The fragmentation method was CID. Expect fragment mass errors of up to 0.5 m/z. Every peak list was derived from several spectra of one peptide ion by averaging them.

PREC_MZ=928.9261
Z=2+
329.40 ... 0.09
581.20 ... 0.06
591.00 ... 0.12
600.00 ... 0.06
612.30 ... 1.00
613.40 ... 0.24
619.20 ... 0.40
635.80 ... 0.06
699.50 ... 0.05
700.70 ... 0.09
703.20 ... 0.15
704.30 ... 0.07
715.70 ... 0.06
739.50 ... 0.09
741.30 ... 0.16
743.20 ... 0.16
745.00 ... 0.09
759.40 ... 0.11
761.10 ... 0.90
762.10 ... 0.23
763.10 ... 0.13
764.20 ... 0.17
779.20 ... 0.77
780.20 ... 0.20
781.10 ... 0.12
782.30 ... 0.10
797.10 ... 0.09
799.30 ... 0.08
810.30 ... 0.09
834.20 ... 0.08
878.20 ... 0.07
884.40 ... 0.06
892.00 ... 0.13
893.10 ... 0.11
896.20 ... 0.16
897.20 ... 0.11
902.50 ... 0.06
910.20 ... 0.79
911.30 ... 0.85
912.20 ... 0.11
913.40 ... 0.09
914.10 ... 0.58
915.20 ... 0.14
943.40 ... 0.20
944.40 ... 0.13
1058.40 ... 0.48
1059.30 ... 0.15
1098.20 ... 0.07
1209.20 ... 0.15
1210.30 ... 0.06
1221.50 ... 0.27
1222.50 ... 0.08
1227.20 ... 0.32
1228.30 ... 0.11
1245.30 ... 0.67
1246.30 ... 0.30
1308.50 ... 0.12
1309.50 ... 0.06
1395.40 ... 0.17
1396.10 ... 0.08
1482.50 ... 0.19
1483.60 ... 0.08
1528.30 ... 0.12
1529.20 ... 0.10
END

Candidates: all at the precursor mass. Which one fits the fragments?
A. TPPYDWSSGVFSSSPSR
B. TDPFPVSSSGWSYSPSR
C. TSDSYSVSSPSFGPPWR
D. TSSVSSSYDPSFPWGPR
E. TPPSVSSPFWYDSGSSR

Answer: D
Matching the b and y ions to the spectrum gives 3 for A, 1 for B, 7 for C, 16 for D and 2 for E.

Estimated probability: 99%
Matched peaks: 612.30 is y5; 613.40 is y5 iso1; 741.30 is y6-H2O; 759.40 is y6; 799.30 is b8; 878.20 is y16^2; 896.20 is b9-H2O; 897.20 is b9-H2O iso1; 914.10 is b9; 915.20 is b9 iso1; 943.40 is y8; 944.40 is y8 iso1; 1058.40 is y9; 1059.30 is y9 iso1; 1098.20 is b11; 1221.50 is y10; 1222.50 is y10 iso1; 1245.30 is b12; 1246.30 is b12 iso1; 1308.50 is y11; 1309.50 is y11 iso1; 1395.40 is y12; 1482.50 is y13; 1483.60 is y13 iso1; 1528.30 is b14; 1529.20 is b14 iso1